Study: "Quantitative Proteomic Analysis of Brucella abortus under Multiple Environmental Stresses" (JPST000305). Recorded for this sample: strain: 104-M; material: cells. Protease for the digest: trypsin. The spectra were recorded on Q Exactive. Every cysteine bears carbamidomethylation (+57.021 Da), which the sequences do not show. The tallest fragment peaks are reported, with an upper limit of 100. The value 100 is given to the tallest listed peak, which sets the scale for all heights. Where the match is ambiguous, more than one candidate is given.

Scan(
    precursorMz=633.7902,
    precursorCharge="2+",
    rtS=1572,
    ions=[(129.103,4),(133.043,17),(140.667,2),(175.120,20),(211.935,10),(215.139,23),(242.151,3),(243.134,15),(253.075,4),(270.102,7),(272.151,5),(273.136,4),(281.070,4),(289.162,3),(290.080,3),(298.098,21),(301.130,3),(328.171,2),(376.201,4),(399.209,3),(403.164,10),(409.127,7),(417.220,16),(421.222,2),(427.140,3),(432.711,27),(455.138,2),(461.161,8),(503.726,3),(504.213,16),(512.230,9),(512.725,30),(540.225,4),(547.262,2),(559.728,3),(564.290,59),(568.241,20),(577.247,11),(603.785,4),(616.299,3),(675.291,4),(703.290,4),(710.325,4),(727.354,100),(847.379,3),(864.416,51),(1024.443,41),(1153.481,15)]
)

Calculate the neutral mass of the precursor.
1265.566 Da; that is (m/z − 1.00728) times 2.

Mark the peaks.
175.120 = y1+, 289.162 = y2+, 417.220 = y3+, 564.290 = y4+, 727.354 = y5+, 864.416 = y6+, 432.711 = y6++, 1024.443 = y7+, 512.725 = y7++, 1153.481 = y8+, 577.247 = y8++, 243.134 = b2+, 403.164 = b3+, 540.225 = b4+, 703.290 = b5+, 399.209 = y3-H2O+, 547.262 = y4-NH3+, 710.325 = y5-NH3+, 847.379 = y6-NH3+, 504.213 = y7-NH3++, 568.241 = y8-H2O++, 215.139 = a2+, 512.230 = a4+, 675.291 = a5+, 270.102 = int. CH-CO, 273.136 = int. HY-CO, 290.080 = int. EC, 298.098 = int. CH, 301.130 = int. HY, 409.127 = int. ECH-H2O, 427.140 = int. ECH, 461.161 = int. CHY, 133.043 = C(cam) immonium

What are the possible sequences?
  IECHYFQNR	99%

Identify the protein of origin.
Proline iminopeptidase (pip, Q57F44), residues 231 to 239.